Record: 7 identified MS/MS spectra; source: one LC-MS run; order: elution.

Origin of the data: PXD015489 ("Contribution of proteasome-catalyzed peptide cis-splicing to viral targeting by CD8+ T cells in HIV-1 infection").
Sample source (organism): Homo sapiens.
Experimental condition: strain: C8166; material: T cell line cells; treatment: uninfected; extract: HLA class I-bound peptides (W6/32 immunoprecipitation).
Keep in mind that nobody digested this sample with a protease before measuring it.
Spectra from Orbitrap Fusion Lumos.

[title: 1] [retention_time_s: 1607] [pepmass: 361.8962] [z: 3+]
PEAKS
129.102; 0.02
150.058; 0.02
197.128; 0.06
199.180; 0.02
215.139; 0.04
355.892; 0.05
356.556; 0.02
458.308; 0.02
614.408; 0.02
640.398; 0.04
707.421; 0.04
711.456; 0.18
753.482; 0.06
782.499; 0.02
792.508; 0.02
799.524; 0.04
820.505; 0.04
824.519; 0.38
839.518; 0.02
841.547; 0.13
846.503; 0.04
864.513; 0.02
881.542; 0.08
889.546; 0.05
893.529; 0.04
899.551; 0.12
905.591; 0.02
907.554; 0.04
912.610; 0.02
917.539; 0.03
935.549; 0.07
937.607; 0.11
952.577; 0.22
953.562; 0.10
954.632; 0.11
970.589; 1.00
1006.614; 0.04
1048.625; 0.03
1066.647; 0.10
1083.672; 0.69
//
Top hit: ELARRVRAL [almost certain]
Intensity explained: 48%
Measured neutral mass: 1082.667 Da
Residues the ladder does not order: A3-R4, V6-R7
Annotated peaks: a2 at 215.139 | parent-H2O^3+ at 355.892 | y4 at 458.308 | y5 at 614.408 | y6-NH3 at 753.482 | y7-NH3 at 824.519 | y7 at 841.547 | b7-NH3 at 864.513 | b7 at 881.542 | b8-NH3 at 935.549 | y8-NH3 at 937.607 | b8 at 952.577 | y8 at 954.632 | parent at 1083.672

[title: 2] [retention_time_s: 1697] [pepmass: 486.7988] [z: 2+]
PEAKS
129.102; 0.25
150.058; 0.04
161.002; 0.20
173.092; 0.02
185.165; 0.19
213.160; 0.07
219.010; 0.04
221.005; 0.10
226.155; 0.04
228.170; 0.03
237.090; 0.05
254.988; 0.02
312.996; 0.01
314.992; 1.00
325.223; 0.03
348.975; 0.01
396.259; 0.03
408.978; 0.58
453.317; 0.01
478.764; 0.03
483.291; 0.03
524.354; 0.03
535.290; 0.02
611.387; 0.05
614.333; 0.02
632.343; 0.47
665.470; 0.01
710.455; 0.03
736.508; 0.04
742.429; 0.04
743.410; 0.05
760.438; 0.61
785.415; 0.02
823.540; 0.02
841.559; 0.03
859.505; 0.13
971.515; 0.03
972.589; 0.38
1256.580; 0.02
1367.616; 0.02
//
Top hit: IVKPKVASM [almost certain]
Intensity explained: 47%
Measured neutral mass: 971.583 Da
Residues the ladder does not order: K5-V6
Annotated peaks: y1 at 150.058 | a2 at 185.165 | b2 at 213.160 | y2 at 237.090 | VKP internal at 325.223 | PKVA internal at 396.259 | VKPK internal at 453.317 | PKVAS internal at 483.291 | y5 at 535.290 | y6-H2O at 614.333 | y6 at 632.343 | b6 at 665.470 | b7 at 736.508 | y7-H2O at 742.429 | y7-NH3 at 743.410 | y7 at 760.438 | b8 at 823.540 | y8 at 859.505 | parent at 972.589

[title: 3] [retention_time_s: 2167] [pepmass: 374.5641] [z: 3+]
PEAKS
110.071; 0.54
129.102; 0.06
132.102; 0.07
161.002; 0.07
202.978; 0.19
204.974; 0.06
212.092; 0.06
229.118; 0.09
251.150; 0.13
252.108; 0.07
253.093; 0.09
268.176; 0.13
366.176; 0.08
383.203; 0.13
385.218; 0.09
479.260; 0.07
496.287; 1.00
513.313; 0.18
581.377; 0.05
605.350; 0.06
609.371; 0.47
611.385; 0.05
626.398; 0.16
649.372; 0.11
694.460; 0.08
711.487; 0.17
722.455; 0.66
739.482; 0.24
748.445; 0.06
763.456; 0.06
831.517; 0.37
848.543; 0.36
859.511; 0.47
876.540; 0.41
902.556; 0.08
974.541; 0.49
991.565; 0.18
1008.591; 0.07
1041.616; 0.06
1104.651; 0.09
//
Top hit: KRIDIIHNL [almost certain]
Intensity explained: 70%
Measured neutral mass: 1120.670 Da
Residues the ladder does not order: K1-D4
Annotated peaks: Imm-H at 110.071 | y1 at 132.102 | y2-NH3 at 229.118 | IH internal at 251.150 | HN internal at 252.108 | b2-NH3 at 268.176 | y3-NH3 at 366.176 | y3 at 383.203 | RID internal at 385.218 | y4-NH3 at 479.260 | y4 at 496.287 | b4 at 513.313 | y5 at 609.371 | b5 at 626.398 | a6 at 711.487 | b6-NH3 at 722.455 | b6 at 739.482 | a7 at 848.543 | b7-NH3 at 859.511 | b7 at 876.540

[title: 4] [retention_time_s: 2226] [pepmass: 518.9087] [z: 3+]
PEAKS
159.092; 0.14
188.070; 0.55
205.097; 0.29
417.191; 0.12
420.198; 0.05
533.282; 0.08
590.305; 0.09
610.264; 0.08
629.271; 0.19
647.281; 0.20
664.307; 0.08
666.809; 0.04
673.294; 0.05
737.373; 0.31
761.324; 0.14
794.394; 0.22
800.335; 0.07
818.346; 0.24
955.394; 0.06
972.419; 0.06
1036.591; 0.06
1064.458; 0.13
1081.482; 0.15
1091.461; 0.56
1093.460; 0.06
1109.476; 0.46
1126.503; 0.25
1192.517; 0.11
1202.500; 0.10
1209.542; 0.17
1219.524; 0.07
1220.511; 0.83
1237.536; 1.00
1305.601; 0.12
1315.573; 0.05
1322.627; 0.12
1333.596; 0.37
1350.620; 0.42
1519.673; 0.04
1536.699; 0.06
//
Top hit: REMETNGPGHQLW [almost certain]
Intensity explained: 79%
Measured neutral mass: 1553.704 Da
Residues the ladder does not order: R1-M3, E4-T5, P8-G9
Annotated peaks: Imm-W at 159.092 | y1 at 205.097 | b3 at 417.191 | PGHQ internal at 420.198 | PGHQL internal at 533.282 | b11-H2O^2+ at 610.264 | b5-H2O at 629.271 | b5 at 647.281 | b12-H2O^2+ at 666.809 | y6 at 737.373 | b6 at 761.324 | y7 at 794.394 | b7-H2O at 800.335 | b7 at 818.346 | b9-NH3 at 955.394 | b9 at 972.419 | a10 at 1081.482 | b10-H2O at 1091.461 | b10 at 1109.476 | a11 at 1209.542 | b11-H2O at 1219.524 | b11-NH3 at 1220.511 | b11 at 1237.536 | a12 at 1322.627 | b12-NH3 at 1333.596 | b12 at 1350.620

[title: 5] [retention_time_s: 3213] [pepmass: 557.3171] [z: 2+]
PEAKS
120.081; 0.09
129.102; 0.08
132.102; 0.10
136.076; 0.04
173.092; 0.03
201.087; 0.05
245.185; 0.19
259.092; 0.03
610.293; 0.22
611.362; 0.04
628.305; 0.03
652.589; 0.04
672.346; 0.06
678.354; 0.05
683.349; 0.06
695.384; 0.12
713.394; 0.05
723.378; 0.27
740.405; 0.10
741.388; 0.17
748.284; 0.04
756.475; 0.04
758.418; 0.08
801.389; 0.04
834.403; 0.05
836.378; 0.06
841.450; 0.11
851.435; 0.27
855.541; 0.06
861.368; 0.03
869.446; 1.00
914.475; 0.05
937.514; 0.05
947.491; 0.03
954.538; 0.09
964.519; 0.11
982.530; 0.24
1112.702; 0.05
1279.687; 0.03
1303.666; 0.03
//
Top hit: EEVRNLQLL [almost certain]
Intensity explained: 69%
Measured neutral mass: 1112.620 Da
Residues the ladder does not order: R4-N5
Annotated peaks: y1 at 132.102 | y2 at 245.185 | b2 at 259.092 | b5-H2O at 610.293 | b5 at 628.305 | a6 at 713.394 | b6-H2O at 723.378 | b6 at 741.388 | y6 at 756.475 | a7 at 841.450 | b7-H2O at 851.435 | y7 at 855.541 | b7 at 869.446 | a8 at 954.538 | b8-H2O at 964.519 | b8 at 982.530

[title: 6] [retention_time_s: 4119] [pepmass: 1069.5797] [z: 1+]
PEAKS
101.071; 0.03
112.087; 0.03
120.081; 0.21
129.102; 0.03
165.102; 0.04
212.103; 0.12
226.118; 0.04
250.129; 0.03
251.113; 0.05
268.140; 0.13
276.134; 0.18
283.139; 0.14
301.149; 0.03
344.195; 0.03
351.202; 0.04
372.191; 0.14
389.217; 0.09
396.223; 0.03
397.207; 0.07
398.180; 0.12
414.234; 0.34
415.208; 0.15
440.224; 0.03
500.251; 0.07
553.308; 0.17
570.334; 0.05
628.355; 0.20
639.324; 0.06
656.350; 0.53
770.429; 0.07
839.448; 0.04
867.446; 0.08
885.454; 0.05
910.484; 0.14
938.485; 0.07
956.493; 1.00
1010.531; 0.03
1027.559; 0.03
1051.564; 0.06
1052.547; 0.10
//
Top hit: [Gln->pyro-Glu]-QLFQRPNAL [almost certain]
Intensity explained: 61%
Measured neutral mass: 1068.572 Da
Residues the ladder does not order: Q1-F3, P6-N7
Annotated peaks: Imm-Q at 101.071 | Imm-R-NH3 at 112.087 | Imm-F at 120.081 | PN internal at 212.103 | FQ internal at 276.134 | PNA internal at 283.139 | a3 at 344.195 | b3 at 372.191 | LFQ internal at 389.217 | y4-H2O at 396.223 | y4-NH3 at 397.207 | y4 at 414.234 | b4 at 500.251 | y5-NH3 at 553.308 | y5 at 570.334 | a5 at 628.355 | b5-NH3 at 639.324 | b5 at 656.350 | a7 at 839.448 | b7 at 867.446 | a8 at 910.484 | b8 at 938.485 | parent-H2O at 1051.564 | parent-NH3 at 1052.547

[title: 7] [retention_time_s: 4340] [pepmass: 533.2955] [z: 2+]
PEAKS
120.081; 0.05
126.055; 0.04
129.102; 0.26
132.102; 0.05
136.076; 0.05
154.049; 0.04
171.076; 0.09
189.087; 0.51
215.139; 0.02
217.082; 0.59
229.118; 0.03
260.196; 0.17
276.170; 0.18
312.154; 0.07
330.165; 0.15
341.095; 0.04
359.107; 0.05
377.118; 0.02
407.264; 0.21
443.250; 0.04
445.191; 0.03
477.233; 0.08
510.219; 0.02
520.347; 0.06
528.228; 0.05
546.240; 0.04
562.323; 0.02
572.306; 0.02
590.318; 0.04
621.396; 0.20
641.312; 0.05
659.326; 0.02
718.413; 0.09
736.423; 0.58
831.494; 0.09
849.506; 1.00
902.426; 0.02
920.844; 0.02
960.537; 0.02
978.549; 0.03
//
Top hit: SEIDTIFKI [almost certain]
Intensity explained: 86%
Measured neutral mass: 1064.576 Da
Residues the ladder does not order: none
Annotated peaks: Imm-F at 120.081 | y1 at 132.102 | a2 at 189.087 | TI internal at 215.139 | b2 at 217.082 | ID internal at 229.118 | y2 at 260.196 | FK internal at 276.170 | b3-H2O at 312.154 | b3 at 330.165 | y3 at 407.264 | IDTI internal at 443.250 | b4 at 445.191 | DTIF internal at 477.233 | y4 at 520.347 | b5-H2O at 528.228 | b5 at 546.240 | y5 at 621.396 | b6-H2O at 641.312 | b6 at 659.326 | y6-H2O at 718.413 | y6 at 736.423 | y7-H2O at 831.494 | y7 at 849.506 | y8-H2O at 960.537 | y8 at 978.549